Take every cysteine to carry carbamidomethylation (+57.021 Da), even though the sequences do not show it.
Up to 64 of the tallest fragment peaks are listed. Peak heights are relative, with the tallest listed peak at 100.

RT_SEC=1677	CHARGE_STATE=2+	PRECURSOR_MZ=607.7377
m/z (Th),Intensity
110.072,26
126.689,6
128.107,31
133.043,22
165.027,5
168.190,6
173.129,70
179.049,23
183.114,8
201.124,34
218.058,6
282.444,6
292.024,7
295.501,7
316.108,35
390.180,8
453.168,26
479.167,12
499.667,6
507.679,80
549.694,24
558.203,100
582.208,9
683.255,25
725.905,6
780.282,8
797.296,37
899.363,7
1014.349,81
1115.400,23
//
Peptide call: VTGCNTEHHC, 99%
Monoisotopic mass: 1213.4604 Da | Matched intensity: 88% | Backbone bonds with an ion: 9 of 9 | Precursor neutral mass: 1213.461 Da
Peak annotations: 558.203 y9(2+), 1014.349 y8, 507.679 y8(2+), 173.129 a2, 797.296 y6, 316.108 y2, 201.124 b2, 110.072 imm. H, 453.168 y3, 683.255 y5, 549.694 y9-NH3(2+), 1115.400 y9, 179.049 y1, 133.043 imm. C(cam), 479.167 y7(2+), 582.208 y4, 183.114 b2-H2O, 780.282 y6-NH3, 899.363 b8, 218.058 int. GC

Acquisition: The sample was prepared from Homo sapiens. The sample: fraction: 03. MS/MS fragmentation: HCD.